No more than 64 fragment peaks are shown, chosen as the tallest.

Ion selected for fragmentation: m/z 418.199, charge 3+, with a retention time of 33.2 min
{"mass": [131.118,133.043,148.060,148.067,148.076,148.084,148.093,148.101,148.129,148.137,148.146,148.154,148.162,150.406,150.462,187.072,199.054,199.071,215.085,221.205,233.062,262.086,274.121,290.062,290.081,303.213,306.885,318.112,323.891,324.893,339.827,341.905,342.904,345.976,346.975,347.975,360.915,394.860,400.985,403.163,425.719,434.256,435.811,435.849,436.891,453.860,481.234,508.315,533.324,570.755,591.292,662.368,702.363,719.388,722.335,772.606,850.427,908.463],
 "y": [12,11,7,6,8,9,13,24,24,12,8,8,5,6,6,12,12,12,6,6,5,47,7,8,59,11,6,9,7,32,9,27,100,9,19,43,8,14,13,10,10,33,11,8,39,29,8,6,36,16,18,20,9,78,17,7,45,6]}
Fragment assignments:
m/z 719.39: y6
m/z 850.43: y7
m/z 533.32: y4
m/z 434.26: y3
m/z 662.37: y5
m/z 303.21: y2
m/z 133.04: Imm-C(cam)
m/z 425.72: y7++
m/z 403.16: b3
m/z 702.36: y6-NH3
m/z 318.11: int. EMG
m/z 481.23: y8-H2O++
m/z 274.12: b2
Call: IC(+57.02)EMGEVMRK
ID confidence: almost certain
PTMs: carbamidomethylation on C2
Intensity explained: 27%
Backbone bonds with an ion: 7 of 9
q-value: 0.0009
Observed mass: 1251.575 Da

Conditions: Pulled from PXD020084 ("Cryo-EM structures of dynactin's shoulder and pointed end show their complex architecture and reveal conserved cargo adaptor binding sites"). Source species: Homo sapiens. Purified dynactin crosslinked with BS3, acetone precipitated, reduced, alkylated, Lys-C/trypsin digested; crosslinks enriched by SCX or peptide SEC fractionation; nanoLC on 50 cm EASY-Spray column, Orbitrap Fusion Lumos data-dependent acquisition. Recorded for this sample: run type: fraction series; material: purified dynactin complex from brain; treatment: BS3 crosslinking; dose: 1.5 mM BS3; time: 2 hours crosslinking at 4 °C; extract: strong cation exchange crosslink enrichment; fraction: SCX fractions 18-19. Digestion was done with trypsin. MS used: Orbitrap Fusion Lumos.